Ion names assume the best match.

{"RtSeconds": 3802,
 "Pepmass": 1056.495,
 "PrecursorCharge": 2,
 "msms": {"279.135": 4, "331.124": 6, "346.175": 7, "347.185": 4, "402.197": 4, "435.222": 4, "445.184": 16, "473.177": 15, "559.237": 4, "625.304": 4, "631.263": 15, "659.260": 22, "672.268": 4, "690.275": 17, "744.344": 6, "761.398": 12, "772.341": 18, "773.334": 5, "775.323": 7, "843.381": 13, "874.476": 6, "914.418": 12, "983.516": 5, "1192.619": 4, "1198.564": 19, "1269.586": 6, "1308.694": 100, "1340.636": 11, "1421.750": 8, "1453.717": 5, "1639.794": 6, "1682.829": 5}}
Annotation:
m/z 775.323: y6+
m/z 1198.564: y10+
m/z 1269.586: y11+ +A
m/z 1340.636: y12+ +A
m/z 1453.717: y13+ +I
m/z 1639.794: y14+ +W
m/z 473.177: b4+
m/z 659.260: b5+ +W
m/z 772.341: b6+ +I
m/z 843.381: b7+ +A
m/z 914.418: b8+ +A
m/z 445.184: a4+
m/z 631.263: a5+
m/z 744.344: a6+
Shortlist:
1. YDGHWIAAPVNIHSTNWM, very likely
Molecular formula: C97H134N26O26S; Calculated monoisotopic mass: 2110.9683 Da; Intensity explained: 46%; Backbone bonds with an ion: 6 of 17; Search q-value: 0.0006; Source protein: Probable sugar-binding periplasmic protein (BruAb2_0537, O06875); Termini: one end was not made by the enzyme; Order taken from the database: Y1-H4, P9-I12, H13-M18

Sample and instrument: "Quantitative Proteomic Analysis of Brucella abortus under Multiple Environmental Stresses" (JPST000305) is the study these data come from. organism=Brucella abortus. The sample: strain: 104-M; material: cells. Cleaved with trypsin. Measured on Q Exactive.